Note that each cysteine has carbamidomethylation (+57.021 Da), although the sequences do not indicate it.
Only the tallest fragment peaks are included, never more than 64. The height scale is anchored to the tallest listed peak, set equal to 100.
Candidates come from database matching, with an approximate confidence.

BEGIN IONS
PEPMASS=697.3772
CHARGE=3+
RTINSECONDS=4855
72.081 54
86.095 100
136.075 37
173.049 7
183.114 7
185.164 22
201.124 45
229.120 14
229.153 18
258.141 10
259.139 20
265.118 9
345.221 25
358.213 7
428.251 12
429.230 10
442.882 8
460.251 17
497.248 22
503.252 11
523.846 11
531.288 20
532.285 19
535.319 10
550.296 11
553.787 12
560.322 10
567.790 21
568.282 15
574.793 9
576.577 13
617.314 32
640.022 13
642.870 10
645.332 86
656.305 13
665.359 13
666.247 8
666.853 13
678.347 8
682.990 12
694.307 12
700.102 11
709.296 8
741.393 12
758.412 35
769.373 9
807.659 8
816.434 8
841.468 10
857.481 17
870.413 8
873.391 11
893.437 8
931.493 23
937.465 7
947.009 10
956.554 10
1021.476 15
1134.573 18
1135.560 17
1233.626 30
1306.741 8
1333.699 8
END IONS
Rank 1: DIYTGDKVEIVVLNADGIR
ID confidence: 99%
Precursor mass error: +2.0 ppm
Cleavages seen: 9 of 18
Source protein: Proteasome subunit beta (L484_022430, W9QSD8)
Fragment matches:
| m/z | ion |
|---|---|
| 345.221 | y3 |
| 460.251 | y4 |
| 531.288 | y5 |
| 645.332 | y6 |
| 758.412 | y7 |
| 857.481 | y8 |
| 956.554 | y9 |
| 535.319 | y10++ |
| 931.493 | y17++ |
| 229.120 | b2 |
| 1021.476 | b9 |
| 1134.573 | b10 |
| 567.790 | b10++ |
| 1233.626 | b11 |
| 617.314 | b11++ |
| 666.853 | b12++ |
| 741.393 | y7-NH3 |
| 841.468 | y16-NH3++ |
| 893.437 | b17-NH3++ |
| 201.124 | a2 |
| 265.118 | internal-YT |
| 72.081 | immonium V |
| 86.095 | immonium L/I |
| 136.075 | immonium Y |

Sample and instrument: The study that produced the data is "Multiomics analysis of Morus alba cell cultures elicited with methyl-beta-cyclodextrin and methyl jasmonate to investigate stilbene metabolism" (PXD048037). Sample organism: Morus alba. Recorded for this sample: material: suspension culture cells; extract: total protein, phenol extraction, tryptic digest. For digestion, trypsin was used. Setup: 6550 iFunnel Q-TOF LC/MS, CID.